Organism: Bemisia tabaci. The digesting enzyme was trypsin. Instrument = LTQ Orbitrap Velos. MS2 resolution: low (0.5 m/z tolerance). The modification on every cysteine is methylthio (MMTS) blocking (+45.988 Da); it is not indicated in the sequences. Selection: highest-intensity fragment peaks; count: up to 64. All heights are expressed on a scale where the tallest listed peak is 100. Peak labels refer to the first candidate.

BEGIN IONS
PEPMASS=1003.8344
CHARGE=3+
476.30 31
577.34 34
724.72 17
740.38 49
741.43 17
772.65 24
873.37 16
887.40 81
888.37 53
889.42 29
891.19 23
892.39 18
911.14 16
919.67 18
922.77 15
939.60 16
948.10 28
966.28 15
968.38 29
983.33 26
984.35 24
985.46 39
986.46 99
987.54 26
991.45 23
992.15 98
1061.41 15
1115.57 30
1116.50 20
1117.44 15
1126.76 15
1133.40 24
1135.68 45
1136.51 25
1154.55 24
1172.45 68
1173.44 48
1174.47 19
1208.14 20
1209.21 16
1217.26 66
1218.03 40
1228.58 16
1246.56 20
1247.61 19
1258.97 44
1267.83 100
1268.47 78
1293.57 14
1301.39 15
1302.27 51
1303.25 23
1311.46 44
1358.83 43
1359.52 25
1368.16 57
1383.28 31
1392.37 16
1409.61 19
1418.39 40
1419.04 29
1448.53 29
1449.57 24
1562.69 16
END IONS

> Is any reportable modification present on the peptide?
No modification to report.

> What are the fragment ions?
476.30 y4; 577.34 y5; 740.38 y6; 887.40 y7; 1115.57 y9; 1172.45 y10; 1392.37 y25(2+); 1246.56 b12; 919.67 b17(2+); 948.10 b18(2+); 1135.68 b21(2+); 1217.26 b22(2+); 1267.83 b23(2+); 1311.46 b24(2+); 1368.16 b25(2+); 1418.39 b26(2+); 985.46 y8-17; 986.46 b10-18; 1228.58 b12-18; 1126.76 b21-18(2+); 1208.14 b22-18(2+); 1302.27 b24-18(2+); 1358.83 b25-18(2+); 724.72 b14(2+) or y12(2+); 873.37 b9-18 or y15-18(2+); 1154.55 y10-18 or y20(2+); 741.43 y6 M+1; 888.37 y7 M+1; 1173.44 y10 M+1; 1247.61 b12 M+1

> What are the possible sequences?
* ILSSSSQTSIEIDSLFEGIDFYTSITR | secure

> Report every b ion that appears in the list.
b12, b17, b18, b21, b22, b23, b24, b25 and b26.